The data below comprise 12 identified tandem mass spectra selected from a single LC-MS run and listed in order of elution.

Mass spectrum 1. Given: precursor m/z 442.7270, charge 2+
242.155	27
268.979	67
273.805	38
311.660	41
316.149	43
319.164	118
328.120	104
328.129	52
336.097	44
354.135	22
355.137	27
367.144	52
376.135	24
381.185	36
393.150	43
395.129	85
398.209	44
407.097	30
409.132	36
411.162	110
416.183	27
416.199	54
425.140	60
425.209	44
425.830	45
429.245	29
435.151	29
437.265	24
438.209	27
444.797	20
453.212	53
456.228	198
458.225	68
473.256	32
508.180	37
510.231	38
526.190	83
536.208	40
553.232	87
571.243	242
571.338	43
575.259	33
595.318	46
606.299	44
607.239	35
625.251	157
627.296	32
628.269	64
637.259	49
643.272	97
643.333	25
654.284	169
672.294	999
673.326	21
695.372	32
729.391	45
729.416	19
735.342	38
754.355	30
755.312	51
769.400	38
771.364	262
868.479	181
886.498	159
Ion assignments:
mz,ion
316.149,int. VTD
319.164,y3
411.162,int. TDHG
425.140,int. DHGD
438.209,y4-H2O
453.212,int. VTDH
456.228,y4
553.232,y5-H2O
571.243,y5
654.284,y6-H2O
672.294,y6
771.364,y7
Suggested sequence: LVTDHGDK
Match probability: 0.99

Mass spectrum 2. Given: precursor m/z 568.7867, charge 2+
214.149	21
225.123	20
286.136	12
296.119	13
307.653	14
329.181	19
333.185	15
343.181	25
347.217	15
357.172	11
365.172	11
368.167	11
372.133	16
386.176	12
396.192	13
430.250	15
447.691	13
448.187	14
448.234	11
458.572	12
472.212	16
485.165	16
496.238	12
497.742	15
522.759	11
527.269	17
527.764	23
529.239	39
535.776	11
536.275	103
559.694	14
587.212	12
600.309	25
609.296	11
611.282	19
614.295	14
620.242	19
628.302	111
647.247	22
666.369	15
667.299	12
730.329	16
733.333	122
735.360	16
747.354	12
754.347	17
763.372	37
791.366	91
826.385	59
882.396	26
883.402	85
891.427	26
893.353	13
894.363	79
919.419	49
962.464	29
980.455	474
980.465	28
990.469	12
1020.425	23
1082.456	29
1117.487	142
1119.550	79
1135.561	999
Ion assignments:
mz,ion
329.181,y3-NH3
333.185,y6++
396.192,b7++
472.212,b4
529.239,b5
600.309,a6
611.282,b6-NH3
628.302,b6
763.372,a7
791.366,b7
891.427,y8-H2O
919.419,b8
962.464,y9-H2O
980.465,y9
990.469,b9
Suggested sequence: RADEGVYQAK
Match probability: 0.90
Another precursor seems to contribute: GVPGPDGSHTGR (2+, m/z 568.77): y6 614.295, b8 667.299, y9 883.402, y10 980.455

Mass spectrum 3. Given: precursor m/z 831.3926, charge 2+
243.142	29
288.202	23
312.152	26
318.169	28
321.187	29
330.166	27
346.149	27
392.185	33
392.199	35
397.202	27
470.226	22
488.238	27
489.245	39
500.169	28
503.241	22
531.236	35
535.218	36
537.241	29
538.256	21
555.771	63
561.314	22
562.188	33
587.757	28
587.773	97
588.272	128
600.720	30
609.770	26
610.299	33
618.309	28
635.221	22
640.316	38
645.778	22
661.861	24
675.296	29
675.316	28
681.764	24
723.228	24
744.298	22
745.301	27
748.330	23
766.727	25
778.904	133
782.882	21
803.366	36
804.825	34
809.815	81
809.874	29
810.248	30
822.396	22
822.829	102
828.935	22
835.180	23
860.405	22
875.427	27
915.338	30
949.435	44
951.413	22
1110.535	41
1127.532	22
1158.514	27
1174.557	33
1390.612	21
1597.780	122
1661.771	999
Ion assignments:
mz,ion
470.226,b5-H2O
488.238,b5
537.241,y4
555.771,y9-CH4SO++
587.773,y9++
588.272,y9++ 13C
610.299,y5-CH4SO
822.396,prec-H2O++
860.405,b8
949.435,y7
1110.535,y9-CH4SO
1174.557,y9
1390.612,y11
1661.771,prec
Suggested sequence: TGITDPQFQHQM(+15.99)SR
Match probability: 0.90

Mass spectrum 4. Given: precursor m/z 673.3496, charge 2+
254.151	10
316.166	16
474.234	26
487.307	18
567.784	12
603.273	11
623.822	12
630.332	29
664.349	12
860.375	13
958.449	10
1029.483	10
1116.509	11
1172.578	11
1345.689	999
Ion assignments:
mz,ion
474.234,y4
623.822,y11++
630.332,y5
664.349,prec-H2O++
958.449,y8-NH3
1029.483,y9-NH3
1116.509,y10-NH3
1345.689,prec
Suggested sequence: VISAVMDRPSDR
Match probability: 0.90

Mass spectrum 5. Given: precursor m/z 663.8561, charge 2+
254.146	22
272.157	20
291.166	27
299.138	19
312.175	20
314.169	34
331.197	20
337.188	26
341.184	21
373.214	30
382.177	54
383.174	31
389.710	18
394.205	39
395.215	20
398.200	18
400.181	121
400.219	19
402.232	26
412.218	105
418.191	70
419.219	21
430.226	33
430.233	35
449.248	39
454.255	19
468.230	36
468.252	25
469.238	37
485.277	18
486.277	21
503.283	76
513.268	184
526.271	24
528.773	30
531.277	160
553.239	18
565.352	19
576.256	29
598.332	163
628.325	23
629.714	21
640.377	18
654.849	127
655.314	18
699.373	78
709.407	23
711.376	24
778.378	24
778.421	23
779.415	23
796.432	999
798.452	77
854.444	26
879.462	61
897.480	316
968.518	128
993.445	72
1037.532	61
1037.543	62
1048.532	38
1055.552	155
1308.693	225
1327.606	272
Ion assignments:
mz,ion
254.146,b3-H2O
272.157,b3
341.184,b4-H2O
389.710,y8-H2O++
412.218,b5-H2O
430.233,b5
449.248,y9++
503.283,a6
513.268,b6-H2O
531.277,b6
598.332,y6
628.325,b7
654.849,prec-H2O++
699.373,y7
711.376,b8-H2O
778.421,y8-H2O
779.415,y8-NH3
796.432,y8
879.462,y9-H2O
897.480,y9
968.518,y10
1037.543,y11-H2O
1055.552,y11
Suggested sequence: GTISATPTPTPGAR
Match probability: 0.90

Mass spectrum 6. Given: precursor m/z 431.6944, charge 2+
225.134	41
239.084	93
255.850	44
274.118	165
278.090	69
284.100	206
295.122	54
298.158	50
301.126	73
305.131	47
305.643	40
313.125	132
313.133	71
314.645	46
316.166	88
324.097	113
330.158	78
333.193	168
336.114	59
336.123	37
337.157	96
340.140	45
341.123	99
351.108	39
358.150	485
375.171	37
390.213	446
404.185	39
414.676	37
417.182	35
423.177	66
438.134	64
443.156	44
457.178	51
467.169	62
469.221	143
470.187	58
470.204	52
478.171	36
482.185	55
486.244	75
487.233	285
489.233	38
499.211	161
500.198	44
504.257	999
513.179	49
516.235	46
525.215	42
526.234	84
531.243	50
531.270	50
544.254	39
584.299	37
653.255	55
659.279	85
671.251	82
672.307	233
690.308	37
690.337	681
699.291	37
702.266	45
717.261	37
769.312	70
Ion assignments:
mz,ion
316.166,y2-NH3
333.193,y2
337.157,y5-NH3++
341.123,b3-H2O
358.150,int. WNG
390.213,y3
423.177,prec-NH3++
486.244,y4-H2O
487.233,y4-NH3
504.257,y4
513.179,b5-NH3
690.337,y5
Suggested sequence: GDWNGWK
Match probability: 0.98

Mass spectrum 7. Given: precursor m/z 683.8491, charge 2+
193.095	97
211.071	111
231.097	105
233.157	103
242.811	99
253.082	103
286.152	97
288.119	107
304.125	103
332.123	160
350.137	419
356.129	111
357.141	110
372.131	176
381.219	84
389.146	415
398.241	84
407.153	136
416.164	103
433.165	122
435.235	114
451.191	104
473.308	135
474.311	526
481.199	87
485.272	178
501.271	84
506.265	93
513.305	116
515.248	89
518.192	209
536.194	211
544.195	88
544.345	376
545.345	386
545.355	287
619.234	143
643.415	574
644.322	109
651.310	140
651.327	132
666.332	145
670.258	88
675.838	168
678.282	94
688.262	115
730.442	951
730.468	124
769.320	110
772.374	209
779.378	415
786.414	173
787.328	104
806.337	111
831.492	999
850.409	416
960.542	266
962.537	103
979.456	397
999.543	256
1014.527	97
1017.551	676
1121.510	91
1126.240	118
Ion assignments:
mz,ion
231.097,int. ET
288.119,int. GET
332.123,b3-H2O
350.137,b3
389.146,b4-H2O
398.241,int. VANL
407.153,b4
473.308,y4
518.192,b5-H2O
536.194,b5
544.345,y5
619.234,b6-H2O
643.415,y6
730.442,y7
831.492,y8
960.542,y9
999.543,y10-H2O
1017.551,y10
1121.510,b11
Suggested sequence: EGYGETSVANLVK
Match probability: 0.99
Another precursor seems to contribute: AAFVEAQSELM(+15.99)R (2+, m/z 684.34): y3 435.235, y5 651.310, y7 850.409, y8 979.456

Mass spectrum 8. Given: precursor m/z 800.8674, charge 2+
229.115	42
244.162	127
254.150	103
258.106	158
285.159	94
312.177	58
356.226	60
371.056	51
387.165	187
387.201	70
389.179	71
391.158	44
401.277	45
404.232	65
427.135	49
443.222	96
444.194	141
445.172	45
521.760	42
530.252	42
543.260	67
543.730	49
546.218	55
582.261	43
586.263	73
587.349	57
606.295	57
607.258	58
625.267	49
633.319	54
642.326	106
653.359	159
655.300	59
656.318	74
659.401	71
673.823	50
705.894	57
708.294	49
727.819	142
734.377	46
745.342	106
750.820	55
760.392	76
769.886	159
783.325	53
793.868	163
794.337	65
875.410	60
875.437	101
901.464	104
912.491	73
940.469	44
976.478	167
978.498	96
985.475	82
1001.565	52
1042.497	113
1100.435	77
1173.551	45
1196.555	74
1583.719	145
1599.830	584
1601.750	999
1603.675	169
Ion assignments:
mz,ion
244.162,y2
258.106,b2
387.165,b3-H2O
444.194,b4-H2O
445.172,b4-NH3
607.258,b5-H2O
625.267,b5
708.294,b6-H2O
875.437,y7
976.478,y8
1196.555,y10
Suggested sequence: EQFGYTNEM(+15.99)QIPK
Match probability: 0.90

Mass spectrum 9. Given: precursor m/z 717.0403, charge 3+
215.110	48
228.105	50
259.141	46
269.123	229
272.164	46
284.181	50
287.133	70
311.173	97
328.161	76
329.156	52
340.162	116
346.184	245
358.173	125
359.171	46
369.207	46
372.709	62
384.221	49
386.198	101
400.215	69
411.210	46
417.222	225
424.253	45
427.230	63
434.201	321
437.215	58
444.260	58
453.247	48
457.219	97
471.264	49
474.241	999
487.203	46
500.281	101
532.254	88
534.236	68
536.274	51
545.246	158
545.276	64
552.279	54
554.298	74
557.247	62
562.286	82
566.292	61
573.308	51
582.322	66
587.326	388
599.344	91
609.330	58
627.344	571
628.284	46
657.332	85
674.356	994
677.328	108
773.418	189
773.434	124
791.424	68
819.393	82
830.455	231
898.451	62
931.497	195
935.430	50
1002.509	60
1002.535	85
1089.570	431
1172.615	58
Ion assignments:
mz,ion
215.110,y2-NH3
287.133,int. SAAG
311.173,b4-H2O
329.156,y4-NH3
346.184,y4
358.173,int. NGVS
400.215,b5
417.222,y5
434.201,int. GVYN
453.247,b6-H2O
457.219,y6-NH3
471.264,b6
474.241,y6
536.274,y13-H2O++
545.276,y13++
587.326,y7
609.330,b8-H2O
627.344,b8
657.332,y8-NH3
674.356,y8
773.434,y9
830.455,y10
931.497,y11
1002.509,y23-NH3++
1002.535,y12
1089.570,y13
Suggested sequence: GAISAAGVYNGVSATGVSIGAGGGR
Match probability: 0.99

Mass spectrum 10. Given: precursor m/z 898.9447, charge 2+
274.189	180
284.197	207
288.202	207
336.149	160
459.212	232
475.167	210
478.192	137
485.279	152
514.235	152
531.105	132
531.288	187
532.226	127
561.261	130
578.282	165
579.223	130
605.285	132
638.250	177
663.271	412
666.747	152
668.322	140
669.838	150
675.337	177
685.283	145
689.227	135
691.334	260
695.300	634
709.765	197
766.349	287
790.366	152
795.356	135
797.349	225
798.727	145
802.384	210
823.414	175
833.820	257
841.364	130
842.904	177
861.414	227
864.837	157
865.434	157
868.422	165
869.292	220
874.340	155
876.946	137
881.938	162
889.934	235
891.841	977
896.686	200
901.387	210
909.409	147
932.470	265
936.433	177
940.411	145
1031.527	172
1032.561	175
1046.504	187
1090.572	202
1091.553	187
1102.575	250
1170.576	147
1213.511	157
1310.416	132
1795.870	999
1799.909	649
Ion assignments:
mz,ion
274.189,y2
514.235,b5-H2O
675.337,y14-NH3++
695.300,b6
766.349,b7
861.414,y9
889.934,prec-H2O++
932.470,y10
936.433,b9
1031.527,y11
1102.575,y12
Suggested sequence: IEMGTYAVAAAMAGGEVR
Match probability: 0.90

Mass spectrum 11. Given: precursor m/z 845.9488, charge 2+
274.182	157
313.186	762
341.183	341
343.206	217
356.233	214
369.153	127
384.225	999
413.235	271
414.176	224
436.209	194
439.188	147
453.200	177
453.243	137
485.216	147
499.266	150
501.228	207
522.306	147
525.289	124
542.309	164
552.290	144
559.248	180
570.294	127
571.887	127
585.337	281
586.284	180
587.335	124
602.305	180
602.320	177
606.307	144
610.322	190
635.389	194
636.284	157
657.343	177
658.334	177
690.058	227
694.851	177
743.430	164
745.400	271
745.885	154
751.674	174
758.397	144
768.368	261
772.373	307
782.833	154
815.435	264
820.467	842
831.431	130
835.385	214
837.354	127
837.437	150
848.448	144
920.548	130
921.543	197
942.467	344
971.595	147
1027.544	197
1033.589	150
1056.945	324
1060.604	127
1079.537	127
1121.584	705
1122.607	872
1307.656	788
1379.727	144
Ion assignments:
mz,ion
274.182,y2
313.186,b3
384.225,b4
499.266,int. LQAW
522.306,y4
542.309,a5
552.290,b5-H2O
570.294,b5
635.389,y5
657.343,b6
772.373,b7
820.467,y7
837.437,prec-NH3++
942.467,b9
1121.584,y10
1307.656,y11
Suggested sequence: ALQAWSDVANITFVR
Match probability: 0.99

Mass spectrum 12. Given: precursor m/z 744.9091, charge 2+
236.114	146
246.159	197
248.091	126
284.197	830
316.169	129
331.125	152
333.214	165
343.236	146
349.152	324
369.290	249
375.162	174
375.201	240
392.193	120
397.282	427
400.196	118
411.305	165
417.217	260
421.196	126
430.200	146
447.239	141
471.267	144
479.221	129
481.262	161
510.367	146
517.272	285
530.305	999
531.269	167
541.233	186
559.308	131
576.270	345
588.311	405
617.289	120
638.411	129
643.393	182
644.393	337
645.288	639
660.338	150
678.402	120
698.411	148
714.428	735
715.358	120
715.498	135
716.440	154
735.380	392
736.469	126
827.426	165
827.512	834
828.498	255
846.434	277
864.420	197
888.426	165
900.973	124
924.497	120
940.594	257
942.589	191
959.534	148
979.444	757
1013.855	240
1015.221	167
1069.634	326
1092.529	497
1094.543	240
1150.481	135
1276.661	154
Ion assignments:
mz,ion
246.159,y2
284.197,b3
375.201,y3
397.282,b4
510.367,b5
517.272,y5
588.311,y6
735.380,y7
864.420,y8
979.444,y9
1092.529,y10
1276.661,y12
Suggested sequence: LVALLDEFAAAEAR
Match probability: 0.99
Another precursor seems to contribute: ANAYELLALINQR (2+, m/z 744.92): y4 530.305, y5 643.393, y6 714.428, y7 827.512, b8 846.434, y8 940.594, y9 1069.634

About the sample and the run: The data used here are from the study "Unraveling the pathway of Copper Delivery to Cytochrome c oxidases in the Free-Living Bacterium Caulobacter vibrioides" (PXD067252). Sample from Caulobacter vibrioides NA1000. Sample conditions: strain: NA1000; material: whole cells. The digest was prepared with trypsin. The instrument was timsTOF Pro.